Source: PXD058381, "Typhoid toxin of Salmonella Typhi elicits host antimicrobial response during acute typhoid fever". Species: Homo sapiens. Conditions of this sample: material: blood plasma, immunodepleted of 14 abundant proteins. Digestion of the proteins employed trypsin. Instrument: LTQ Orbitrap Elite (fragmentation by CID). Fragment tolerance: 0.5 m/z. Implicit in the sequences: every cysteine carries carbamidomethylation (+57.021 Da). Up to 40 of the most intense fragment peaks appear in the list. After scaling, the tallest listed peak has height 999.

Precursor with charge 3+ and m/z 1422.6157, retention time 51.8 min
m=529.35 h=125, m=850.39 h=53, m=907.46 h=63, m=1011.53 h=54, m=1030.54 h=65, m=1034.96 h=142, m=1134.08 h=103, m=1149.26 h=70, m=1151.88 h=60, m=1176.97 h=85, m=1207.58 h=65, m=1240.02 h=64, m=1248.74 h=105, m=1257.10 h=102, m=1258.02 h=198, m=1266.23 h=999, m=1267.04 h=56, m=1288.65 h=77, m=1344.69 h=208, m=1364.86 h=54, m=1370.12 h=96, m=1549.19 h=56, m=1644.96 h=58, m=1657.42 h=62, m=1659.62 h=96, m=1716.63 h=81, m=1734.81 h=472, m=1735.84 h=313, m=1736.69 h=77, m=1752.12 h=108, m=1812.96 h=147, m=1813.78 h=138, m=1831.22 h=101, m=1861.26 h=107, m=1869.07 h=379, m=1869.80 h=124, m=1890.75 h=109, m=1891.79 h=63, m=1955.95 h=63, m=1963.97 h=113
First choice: FSPATHPSEGLEENYCRNPDNDPQGPWCYTTDPEKR as its M+1 isotope
Estimated confidence: speculative
Next best: FSPATHPSEGLEENYCRN[Deamidated]PDNDPQGPWCYTTDPEKR - speculative; FSPATHPSEGLEEN[Deamidated]YCRNPDNDPQGPWCYTTDPEKR - speculative
Ions assigned for the first candidate:
b22^2+	1266.23
y14	1734.81
b32^2+	1869.07
y14 M+1	1735.84
y34^3+	1344.69
y30^2+	1812.96
y4	529.35
y16	1963.97
b30-H2O^2+ or b30-NH3^2+	1752.12
y31-H2O^3+	1248.74
b22-H2O^2+	1257.10
b15	1659.62
y29^3+	1176.97
b20^2+	1151.88
b10	1011.53